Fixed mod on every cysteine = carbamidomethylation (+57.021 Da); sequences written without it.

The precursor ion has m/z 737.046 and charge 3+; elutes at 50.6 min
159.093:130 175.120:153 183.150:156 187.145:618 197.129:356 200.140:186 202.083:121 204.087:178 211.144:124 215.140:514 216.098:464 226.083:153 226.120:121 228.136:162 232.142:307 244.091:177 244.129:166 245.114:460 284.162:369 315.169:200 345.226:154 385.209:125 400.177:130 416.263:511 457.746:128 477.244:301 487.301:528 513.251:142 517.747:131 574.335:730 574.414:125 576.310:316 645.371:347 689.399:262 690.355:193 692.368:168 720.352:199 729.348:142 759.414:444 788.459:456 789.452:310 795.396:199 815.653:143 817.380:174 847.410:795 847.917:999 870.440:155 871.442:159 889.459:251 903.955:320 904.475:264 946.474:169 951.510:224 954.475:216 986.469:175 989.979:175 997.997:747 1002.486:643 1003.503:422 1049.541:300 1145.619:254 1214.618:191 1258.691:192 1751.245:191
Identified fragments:
y16²⁺ 13C 847.917
y16²⁺ 847.410
y19²⁺ 997.997
y6 574.335
a2 187.145
y5 487.301
b2 215.140
y4 416.263
y8 759.414
b3-H2O 284.162
b2-H2O 197.129
y7 645.371
y17²⁺ 903.955
y2 232.142
ISN internal 315.169
y15-NH3²⁺ 795.396
NL-CO internal 200.140
NL internal 228.136
y3 345.226
y1 175.120
b4-H2O 385.209
SN internal 202.083
Proposed peptide: LTSTISNLQNINENASAALGR and a sodium ion in place of a proton (+21.982 Da), position not fixed by the fragments
Confidence in the match: very likely, 90%
Source protein: Flagellin (fliC, Q884Y7)
Location: 220-240
Neutral mass: 2208.116 Da

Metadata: Experimental condition: organism: Arabidopsis thaliana; strain: Columbia; material: submerged culture medium; genotype: wild type; medium: B5 liquid medium with 1% sucrose; extract: Lys-C/trypsin digest. The peptides result from digestion with trypsin. Measured on Q Exactive (HCD).